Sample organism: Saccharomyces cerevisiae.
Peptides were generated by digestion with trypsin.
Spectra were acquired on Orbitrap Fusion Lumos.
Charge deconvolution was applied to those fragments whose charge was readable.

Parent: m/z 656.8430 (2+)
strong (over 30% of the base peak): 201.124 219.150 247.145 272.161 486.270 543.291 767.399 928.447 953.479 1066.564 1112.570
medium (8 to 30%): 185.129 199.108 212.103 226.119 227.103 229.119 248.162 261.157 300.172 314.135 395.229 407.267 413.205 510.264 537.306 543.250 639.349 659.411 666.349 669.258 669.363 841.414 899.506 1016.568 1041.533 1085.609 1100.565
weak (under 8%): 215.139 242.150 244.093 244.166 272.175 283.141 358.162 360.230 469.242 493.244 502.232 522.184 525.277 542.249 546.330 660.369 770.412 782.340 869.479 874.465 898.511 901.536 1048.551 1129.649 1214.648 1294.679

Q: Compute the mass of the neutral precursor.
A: Result 1311.671 Da; calc: (m/z − 1.00728) × 2.

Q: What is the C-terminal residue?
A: Lysine, i.e. K.

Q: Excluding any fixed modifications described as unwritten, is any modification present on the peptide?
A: No, nothing to report.

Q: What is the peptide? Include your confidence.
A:
- SLAISGDFDFLK: 99%

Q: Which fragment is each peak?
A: 928.447: y8, 1112.570: y10, 201.124: b2, 272.161: b3, 1041.533: y9, 841.414: y7, 407.267: y3, 669.363: y5, 244.166: a3

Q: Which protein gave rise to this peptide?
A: Laminarase-resistance protein LRE1 (LRE1, P25579), residues 33 to 44.

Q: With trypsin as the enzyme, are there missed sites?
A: None present.

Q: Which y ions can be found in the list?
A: y3, y5, y7, y8, y9 and y10.